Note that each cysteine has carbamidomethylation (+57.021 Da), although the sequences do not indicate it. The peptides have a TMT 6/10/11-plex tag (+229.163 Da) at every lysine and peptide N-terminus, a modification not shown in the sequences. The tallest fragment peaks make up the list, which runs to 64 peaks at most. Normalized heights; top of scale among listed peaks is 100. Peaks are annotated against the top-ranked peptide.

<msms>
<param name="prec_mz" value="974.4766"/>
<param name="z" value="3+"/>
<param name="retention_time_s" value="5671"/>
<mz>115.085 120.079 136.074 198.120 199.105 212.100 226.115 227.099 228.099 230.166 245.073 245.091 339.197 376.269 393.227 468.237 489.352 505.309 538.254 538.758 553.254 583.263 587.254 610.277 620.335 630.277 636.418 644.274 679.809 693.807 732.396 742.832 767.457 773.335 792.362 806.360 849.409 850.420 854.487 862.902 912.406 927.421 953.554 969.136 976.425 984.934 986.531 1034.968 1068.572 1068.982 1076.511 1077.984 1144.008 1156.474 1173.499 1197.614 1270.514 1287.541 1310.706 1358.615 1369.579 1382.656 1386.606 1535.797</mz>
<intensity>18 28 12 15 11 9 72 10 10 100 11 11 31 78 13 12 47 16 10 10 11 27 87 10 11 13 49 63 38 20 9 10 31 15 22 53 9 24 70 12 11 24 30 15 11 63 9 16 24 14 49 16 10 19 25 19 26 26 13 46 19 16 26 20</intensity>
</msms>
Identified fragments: Imm-F at 120.08; Imm-Y at 136.07; int. PQ-CO at 198.12; int. PQ at 226.12; cleaved tag at 230.17; int. ED at 245.07; int. PQL at 339.20; y(1) at 376.27; b(1) at 393.23; int. PQLE at 468.24; y(2) at 489.35; b(2) at 553.25; int. PQLED at 583.26; b(7)++ at 587.25; b(3) at 610.28; y(3) at 636.42; b(8)++ at 644.27; b(9)++ at 693.81; y(4) at 767.46; b(4) at 773.34; b(11)++ at 806.36; y(5) at 854.49; b(12)++ at 862.90; b(5)-NH3 at 912.41; b(13)++ at 927.42; y(6) at 953.55; b(14)-NH3++ at 976.43; b(14)++ at 984.93; y(7) at 1068.57; b(16)-H2O++ at 1068.98; b(16)++ at 1077.98; b(7)-NH3 at 1156.47; b(7) at 1173.50; y(8) at 1197.61; b(8)-NH3 at 1270.51; b(8) at 1287.54; y(9) at 1310.71; a(9) at 1358.62; b(9)-NH3 at 1369.58; b(9) at 1386.61; y(11) at 1535.80
Hits:
1. YCGYREDNVPQLEDVSMFLK: 99%
PTMs: only the fixed ones
Monoisotopic mass: 2920.4505 Da
Precursor mass error: -14.5 ppm
Intensity explained: 78%
Backbone bonds with an ion: 16 of 19
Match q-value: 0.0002
Protein: Tryptophan 5-hydroxylase 2 (Tph2, Q8CGV2)
Position in protein: 247-266
Stretches of unproven order: R5-D7, P10-Q11

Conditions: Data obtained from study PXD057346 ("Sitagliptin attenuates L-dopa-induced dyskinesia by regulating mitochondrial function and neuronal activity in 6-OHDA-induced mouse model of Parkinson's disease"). The sample is from Mus musculus. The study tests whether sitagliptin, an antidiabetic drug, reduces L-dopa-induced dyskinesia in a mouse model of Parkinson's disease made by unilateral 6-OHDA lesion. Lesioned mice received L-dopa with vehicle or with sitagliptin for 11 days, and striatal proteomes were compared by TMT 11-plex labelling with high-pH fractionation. The sample: run type: fraction series; material: striatum; mixed conditions: vehicle + L-dopa and sitagliptin + L-dopa; fraction: fraction 03. The protease used was trypsin. The fragmentation method was HCD, and the measurements were made on Orbitrap Exploris 240.